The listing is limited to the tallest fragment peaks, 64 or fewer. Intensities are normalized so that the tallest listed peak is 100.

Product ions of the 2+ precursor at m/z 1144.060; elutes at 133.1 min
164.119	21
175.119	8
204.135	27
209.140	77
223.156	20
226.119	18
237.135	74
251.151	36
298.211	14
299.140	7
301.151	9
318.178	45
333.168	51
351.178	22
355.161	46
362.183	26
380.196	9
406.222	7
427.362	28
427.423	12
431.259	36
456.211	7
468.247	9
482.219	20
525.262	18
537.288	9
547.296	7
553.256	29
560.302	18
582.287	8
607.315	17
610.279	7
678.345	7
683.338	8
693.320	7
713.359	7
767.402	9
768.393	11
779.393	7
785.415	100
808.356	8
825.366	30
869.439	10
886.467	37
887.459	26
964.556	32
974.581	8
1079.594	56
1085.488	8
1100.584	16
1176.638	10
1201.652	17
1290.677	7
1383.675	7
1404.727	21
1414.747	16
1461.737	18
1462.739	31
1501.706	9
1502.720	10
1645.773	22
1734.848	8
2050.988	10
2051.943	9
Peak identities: 204.135 y2; 209.140 a2; 226.119 internal-PQ; 237.135 b2; 301.151 y3-NH3; 318.178 y3; 333.168 b3-H2O; 351.178 b3; 355.161 internal-PQE; 431.259 y4; 456.211 internal-TPQE; 468.247 internal-PQEI; 482.219 b4; 525.262 a5; 553.256 b5; 560.302 y5; 582.287 internal-PQEIN; 610.279 b6; 693.320 b7-H2O; 767.402 y7-H2O; 768.393 y7-NH3; 779.393 y14-H2O(2+); 785.415 y7; 808.356 b8-NH3; 825.366 b8; 869.439 y8-NH3; 886.467 y8; 1085.488 b10; 1100.584 y10; 1201.652 y11; 1461.737 y13; 1462.739 y13 M+1; 1501.706 b14; 1502.720 b14 M+1
ID: HVNMAGTNPYTTITPQEINGK with an M+1 precursor
ID confidence: 0.90
Modified residues: none
Elemental formula: C98H156N28O33S
Theoretical neutral mass: 2285.1110 Da
Share of listed intensity explained: 64%
Species: Homo sapiens
Neutral mass: 2286.105 Da (M+1 peak)
Order not fixed by the main ion series: H1-V2, T7-N8, P9-Y10, T12-I13, P15-Q16, G20-K21

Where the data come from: Organism of origin: Homo sapiens. Recorded for this sample: material: eutopic endometrial stromal cells; method: SILAC spike-in standard, Q Exactive LC-MS/MS. Frag. method: HCD.